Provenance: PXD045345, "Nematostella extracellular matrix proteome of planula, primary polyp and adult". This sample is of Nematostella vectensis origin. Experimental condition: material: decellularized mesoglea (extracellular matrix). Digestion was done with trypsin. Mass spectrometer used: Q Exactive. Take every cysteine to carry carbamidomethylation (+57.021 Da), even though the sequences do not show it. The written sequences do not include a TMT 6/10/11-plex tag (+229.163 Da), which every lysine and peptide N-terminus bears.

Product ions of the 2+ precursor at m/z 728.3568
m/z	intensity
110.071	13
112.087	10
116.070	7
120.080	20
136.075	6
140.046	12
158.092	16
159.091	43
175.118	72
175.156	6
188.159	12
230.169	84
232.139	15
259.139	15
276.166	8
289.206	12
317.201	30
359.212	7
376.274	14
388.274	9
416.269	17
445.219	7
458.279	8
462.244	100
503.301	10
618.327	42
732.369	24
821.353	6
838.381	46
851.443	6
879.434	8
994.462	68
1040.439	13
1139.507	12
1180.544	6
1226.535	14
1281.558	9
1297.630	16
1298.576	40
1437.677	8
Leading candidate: SVSDNFDWTR
How sure: almost certain
PTMs: only the fixed ones
Theoretical neutral mass: 1454.6993 Da
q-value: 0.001
Peptide ends: one end was not made by the enzyme
Stretches of unproven order: none
Annotated peaks:
imm R-NH3	112.087
imm F	120.080
y1-NH3	158.092
imm W	159.091
y1	175.118
cleaved tag	230.169
y2-NH3	259.139
y2	276.166
a1	289.206
b1	317.201
a2	388.274
b2	416.269
y3-NH3	445.219
y3	462.244
b3	503.301
b4	618.327
b5	732.369
y6-NH3	821.353
y6	838.381
a6	851.443
b6	879.434
b7	994.462
y8	1040.439
y9	1139.507
b8	1180.544